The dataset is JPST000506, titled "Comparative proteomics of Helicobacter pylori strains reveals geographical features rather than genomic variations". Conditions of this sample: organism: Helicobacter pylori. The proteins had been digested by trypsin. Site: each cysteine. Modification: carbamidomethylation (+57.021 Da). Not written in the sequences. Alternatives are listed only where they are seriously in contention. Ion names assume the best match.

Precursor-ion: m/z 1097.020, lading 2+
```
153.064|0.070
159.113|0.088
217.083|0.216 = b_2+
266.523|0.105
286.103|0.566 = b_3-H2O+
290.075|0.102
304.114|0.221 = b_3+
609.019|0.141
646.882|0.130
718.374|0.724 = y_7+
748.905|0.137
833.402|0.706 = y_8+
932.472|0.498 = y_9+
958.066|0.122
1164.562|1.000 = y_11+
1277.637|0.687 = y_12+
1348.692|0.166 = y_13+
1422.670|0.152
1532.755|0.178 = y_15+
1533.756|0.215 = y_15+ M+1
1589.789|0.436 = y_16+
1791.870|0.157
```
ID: TDSVSNGPSALTMVN[Deamidated]GGQDLTK
Reliability: fairly confident
PTMs: deamidation on N15
Chemical formula: C89H149N25O37S
Monoisotopic mass: 2192.0267 Da
Cleavages seen: 10 of 21
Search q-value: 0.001
Organism: Helicobacter pylori
Observed mass: 2192.025 Da